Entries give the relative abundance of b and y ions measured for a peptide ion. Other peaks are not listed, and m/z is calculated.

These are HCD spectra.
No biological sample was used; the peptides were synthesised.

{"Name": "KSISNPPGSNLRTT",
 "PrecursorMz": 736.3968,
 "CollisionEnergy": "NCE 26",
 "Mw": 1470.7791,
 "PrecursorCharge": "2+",
 "msms": {"471.754": [20, "y9++"],"530.293": [20, "b5"],"845.448": [20, "y8"],"942.500": [100, "y9"],"1056.543": [10, "y10"],"1143.575": [20, "y11"]}}

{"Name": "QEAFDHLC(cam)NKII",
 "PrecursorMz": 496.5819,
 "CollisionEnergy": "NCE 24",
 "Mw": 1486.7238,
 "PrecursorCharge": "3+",
 "msms": {"132.102": [28, "y1"],"245.186": [15, "y2"],"258.108": [10, "b2"],"380.723": [3, "y6++"],"449.252": [11, "y7++"],"487.324": [5, "y4"],"506.766": [70, "y8++"],"580.300": [69, "y9++"],"615.819": [100, "y10++"],"622.280": [4, "b10++"],"647.354": [10, "y5"],"678.822": [7, "b11++"],"680.340": [14, "y11++"],"760.439": [7, "y6"]}}

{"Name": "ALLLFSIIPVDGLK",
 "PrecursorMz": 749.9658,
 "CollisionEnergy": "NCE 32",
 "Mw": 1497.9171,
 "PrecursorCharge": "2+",
 "msms": {"147.113": [3, "y1"],"185.128": [55, "b2"],"298.213": [70, "b3"],"317.218": [16, "y3"],"411.297": [9, "b4"],"432.245": [14, "y4"],"531.314": [2, "y5"],"558.365": [2, "b5"],"628.366": [100, "y6"],"645.397": [2, "b6"],"741.451": [33, "y7"],"854.535": [12, "y8"],"941.567": [39, "y9"],"1088.635": [38, "y10"],"1201.719": [11, "y11"],"1314.803": [2, "y12"]}}

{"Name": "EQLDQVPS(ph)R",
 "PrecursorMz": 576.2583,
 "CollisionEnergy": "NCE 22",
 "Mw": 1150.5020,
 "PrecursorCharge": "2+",
 "msms": {"258.108": [46, "b2"],"371.193": [15, "b3"],"439.170": [100, "y3"],"447.708": [12, "y7++"],"486.219": [5, "b4"],"538.238": [36, "y4"],"614.278": [8, "b5"],"666.297": [13, "y5"],"713.346": [31, "b6"],"781.324": [45, "y6"],"894.408": [39, "y7"]}}

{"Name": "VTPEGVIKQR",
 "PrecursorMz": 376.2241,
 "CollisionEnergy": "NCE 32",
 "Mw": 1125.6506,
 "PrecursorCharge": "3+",
 "msms": {"175.119": [43, "y1"],"201.123": [22, "b2"],"272.682": [4, "y4++"],"303.178": [20, "y2"],"350.727": [14, "y6++"],"415.248": [15, "y7++"],"431.272": [41, "y3"],"463.775": [37, "y8++"],"514.298": [5, "y9++"],"544.357": [50, "y4"],"643.425": [8, "y5"],"700.446": [100, "y6"],"829.489": [72, "y7"]}}

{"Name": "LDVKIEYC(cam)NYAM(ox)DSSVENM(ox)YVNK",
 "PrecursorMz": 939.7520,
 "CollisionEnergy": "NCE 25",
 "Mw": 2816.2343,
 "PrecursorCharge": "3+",
 "msms": {"147.113": [12, "y1"],"229.118": [8, "b2"],"261.156": [80, "y2"],"328.187": [8, "b3"],"360.224": [29, "y3"],"456.282": [10, "b4"],"506.742": [7, "y8++"],"511.255": [4, "b8++"],"523.287": [28, "y4"],"550.258": [5, "y9++"],"568.276": [14, "b9++"],"569.366": [14, "b5"],"593.774": [3, "y10++"],"649.808": [30, "b10++"],"651.288": [2, "y11++"],"670.323": [13, "y5"],"685.326": [16, "b11++"],"698.408": [36, "b6"],"724.805": [15, "y12++"],"758.844": [12, "b12++"],"760.324": [17, "y13++"],"784.366": [51, "y6"],"816.358": [17, "b13++"],"841.855": [7, "y14++"],"859.874": [17, "b14++"],"861.472": [30, "b7"],"898.877": [3, "y15++"],"903.390": [10, "b15++"],"913.408": [100, "y7"],"952.924": [7, "b16++"],"978.892": [8, "y16++"],"1012.477": [42, "y8"],"1017.445": [3, "b17++"],"1021.502": [14, "b8"],"1060.424": [7, "y17++"],"1074.467": [3, "b18++"],"1099.509": [52, "y9"],"1135.545": [33, "b9"],"1147.984": [9, "b19++"],"1186.541": [32, "y10"],"1229.516": [6, "b20++"],"1245.535": [3, "y20++"],"1279.050": [8, "b21++"],"1295.069": [3, "y21++"],"1298.609": [24, "b10"],"1301.568": [40, "y11"],"1336.072": [3, "b22++"],"1369.646": [24, "b11"],"1448.603": [24, "y12"],"1516.681": [5, "b12"],"1519.640": [17, "y13"],"1631.708": [3, "b13"],"1805.772": [3, "b15"]}}

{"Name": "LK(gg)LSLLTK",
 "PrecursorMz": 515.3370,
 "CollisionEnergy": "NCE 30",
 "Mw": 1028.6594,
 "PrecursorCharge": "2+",
 "msms": {"147.113": [42, "y1"],"248.160": [34, "y2"],"356.229": [28, "b2"],"361.245": [12, "y3"],"458.795": [26, "y7++"],"469.313": [11, "b3"],"474.329": [5, "y4"],"556.345": [5, "b4"],"561.361": [28, "y5"],"669.429": [16, "b5"],"674.445": [100, "y6"],"782.513": [17, "b6"],"883.561": [6, "b7"],"916.583": [22, "y7"]}}

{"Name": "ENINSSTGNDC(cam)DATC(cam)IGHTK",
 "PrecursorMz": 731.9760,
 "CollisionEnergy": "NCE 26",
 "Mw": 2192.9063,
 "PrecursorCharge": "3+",
 "msms": {"147.113": [3, "y1"],"244.093": [43, "b2"],"248.160": [6, "y2"],"357.177": [9, "b3"],"358.181": [1, "y6++"],"385.219": [4, "y3"],"408.705": [3, "y7++"],"442.241": [17, "y4"],"444.224": [3, "y8++"],"471.220": [1, "b4"],"555.325": [6, "y5"],"558.252": [2, "b5"],"581.753": [4, "y10++"],"639.266": [6, "y11++"],"645.284": [5, "b6"],"696.288": [7, "y12++"],"715.356": [10, "y6"],"724.798": [29, "y13++"],"775.322": [42, "y14++"],"816.403": [13, "y7"],"818.838": [58, "y15++"],"862.354": [70, "y16++"],"887.440": [12, "y8"],"919.376": [100, "y17++"],"975.918": [30, "y18++"],"1002.467": [8, "y9"],"1162.498": [10, "y10"],"1277.525": [5, "y11"],"1391.568": [1, "y12"],"1448.589": [3, "y13"],"1549.637": [1, "y14"]}}

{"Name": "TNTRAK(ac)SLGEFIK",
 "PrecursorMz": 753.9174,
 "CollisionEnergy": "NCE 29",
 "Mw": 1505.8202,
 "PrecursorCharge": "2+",
 "msms": {"147.113": [73, "y1"],"216.098": [4, "b2"],"260.197": [41, "y2"],"407.265": [33, "y3"],"473.247": [3, "b4"],"486.267": [9, "b9++"],"550.788": [43, "b10++"],"593.329": [16, "y5"],"624.323": [22, "b11++"],"646.372": [3, "y11++"],"703.394": [3, "y12++"],"706.413": [5, "y6"],"714.389": [19, "b6"],"793.445": [4, "y7"],"801.421": [5, "b7"],"914.505": [23, "b8"],"971.527": [16, "b9"],"1100.569": [100, "b10"],"1247.638": [69, "b11"],"1360.722": [35, "b12"]}}

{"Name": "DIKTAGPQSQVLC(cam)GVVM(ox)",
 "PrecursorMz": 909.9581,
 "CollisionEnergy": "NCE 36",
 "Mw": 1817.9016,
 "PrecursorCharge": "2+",
 "msms": {"166.053": [77, "y1"],"229.118": [3, "b2"],"265.122": [100, "y2"],"357.213": [3, "b3"],"364.190": [3, "y3"],"406.219": [2, "b8++"],"421.212": [5, "y4"],"449.735": [2, "b9++"],"458.261": [6, "b4"],"513.764": [3, "b10++"],"529.298": [9, "b5"],"563.299": [5, "b11++"],"581.242": [6, "y5"],"586.320": [4, "b6"],"683.372": [1, "b7"],"694.326": [4, "y6"],"728.367": [2, "b14++"],"811.431": [4, "b8"],"898.463": [3, "b9"],"1026.521": [6, "b10"],"1125.590": [6, "b11"],"1238.674": [3, "b12"]}}

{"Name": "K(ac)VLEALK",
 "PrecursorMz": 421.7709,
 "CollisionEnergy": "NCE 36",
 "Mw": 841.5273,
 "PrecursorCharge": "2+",
 "msms": {"147.113": [100, "y1"],"260.197": [75, "y2"],"270.181": [56, "b2"],"331.234": [79, "y3"],"383.265": [20, "b3"],"460.277": [33, "y4"],"512.308": [11, "b4"],"573.361": [78, "y5"],"583.345": [4, "b5"],"672.429": [24, "y6"]}}